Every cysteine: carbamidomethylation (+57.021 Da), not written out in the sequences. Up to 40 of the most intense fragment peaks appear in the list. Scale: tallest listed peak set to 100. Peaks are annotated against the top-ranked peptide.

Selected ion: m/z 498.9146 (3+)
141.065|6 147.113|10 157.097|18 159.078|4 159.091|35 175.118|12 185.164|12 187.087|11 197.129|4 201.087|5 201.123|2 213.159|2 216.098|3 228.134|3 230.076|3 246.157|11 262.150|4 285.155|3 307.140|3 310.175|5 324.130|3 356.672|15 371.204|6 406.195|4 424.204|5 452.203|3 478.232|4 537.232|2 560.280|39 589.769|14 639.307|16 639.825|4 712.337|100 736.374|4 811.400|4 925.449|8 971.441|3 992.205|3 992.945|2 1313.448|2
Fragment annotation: y1 = 175.118, y2 = 262.150, y6 = 712.337, y6 2+ = 356.672, y7 = 811.400, y8 = 925.449, b2 = 157.097, b3 = 228.134, internal VP = 197.129, internal DGG = 230.076, internal GIN = 285.155
Match: GVADGGINVPHSESR
Confidence: 0.99
Modified residues: none
Calculated monoisotopic mass: 1493.7223 Da
Error: -0.2 ppm
Intensity explained: 44%
Bonds covered: 7 of 14
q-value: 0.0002
From protein: Large ribosomal subunit protein uL18 (rpl-5, P49405)
Protein's organism: Caenorhabditis elegans

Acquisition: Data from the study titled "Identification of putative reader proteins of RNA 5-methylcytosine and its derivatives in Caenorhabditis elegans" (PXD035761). The biological source of the sample is Caenorhabditis elegans. Conditions of this sample: material: whole worm lysate, RNA bait pulldown; time: gravid adult; medium: NGM plates with E. coli HB101. Cleaved with trypsin. The measurements were made on Q Exactive. Fragment peaks have been charge-reduced to 1+ wherever their charge could be determined.